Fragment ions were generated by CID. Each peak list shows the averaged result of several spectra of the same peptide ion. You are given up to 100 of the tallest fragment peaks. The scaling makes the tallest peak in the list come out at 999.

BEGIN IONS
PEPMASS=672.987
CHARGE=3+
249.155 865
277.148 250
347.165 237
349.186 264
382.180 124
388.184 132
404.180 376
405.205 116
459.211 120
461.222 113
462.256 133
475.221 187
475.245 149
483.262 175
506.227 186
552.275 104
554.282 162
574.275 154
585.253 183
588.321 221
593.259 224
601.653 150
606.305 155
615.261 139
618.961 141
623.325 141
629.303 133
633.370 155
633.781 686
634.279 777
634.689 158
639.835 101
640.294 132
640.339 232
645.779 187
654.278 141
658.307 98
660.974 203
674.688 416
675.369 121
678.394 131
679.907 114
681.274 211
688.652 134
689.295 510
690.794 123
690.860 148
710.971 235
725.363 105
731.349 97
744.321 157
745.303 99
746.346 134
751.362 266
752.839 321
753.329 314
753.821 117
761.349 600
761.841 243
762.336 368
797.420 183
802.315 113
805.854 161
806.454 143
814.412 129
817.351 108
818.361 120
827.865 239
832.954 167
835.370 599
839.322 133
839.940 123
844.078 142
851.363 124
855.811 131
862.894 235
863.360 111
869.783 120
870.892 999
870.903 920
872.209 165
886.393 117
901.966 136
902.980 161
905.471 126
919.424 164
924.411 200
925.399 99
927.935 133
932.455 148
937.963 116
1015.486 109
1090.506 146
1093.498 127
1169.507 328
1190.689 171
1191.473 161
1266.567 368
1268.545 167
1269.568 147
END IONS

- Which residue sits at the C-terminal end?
  Lysine, symbol K.

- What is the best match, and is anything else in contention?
  YLAFQQPGSTYSFHDAGK, near certain, 99%

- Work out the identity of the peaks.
  249.16 [a2], 277.15 [b2], 347.17 [int. AFQ], 475.22 [int. AFQQ], 585.25 [y11 2+], 606.31 [b5-NH3], 623.33 [b5], 633.78 [y12 2+], 634.28 [y12 2+ isotope], 689.30 [y13-NH3 2+], 744.32 [y7-NH3], 751.36 [b6], 752.84 [y14-H2O 2+], 753.33 [y14-NH3 2+], 753.82 [y14-NH3 2+ isotope], 761.35 [y7], 761.84 [y14 2+], 762.34 [y14 2+ isotope], 805.85 [b14-NH3 2+], 835.37 [y15 2+], 862.89 [b15-H2O 2+], 863.36 [b15-NH3 2+], 870.90 [y16 2+], 905.47 [b8], 924.41 [y8], 925.40 [y8 isotope], 1093.50 [b10], 1169.51 [y11], 1266.57 [y12]

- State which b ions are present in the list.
  b2, b5, b6, b8 and b10.

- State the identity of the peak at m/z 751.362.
  m/z 751.362 is b6: the first 6 residues (YLAFQQ), charge 1+.

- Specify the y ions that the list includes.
  y7, y8, y11, y12, y14, y15 and y16.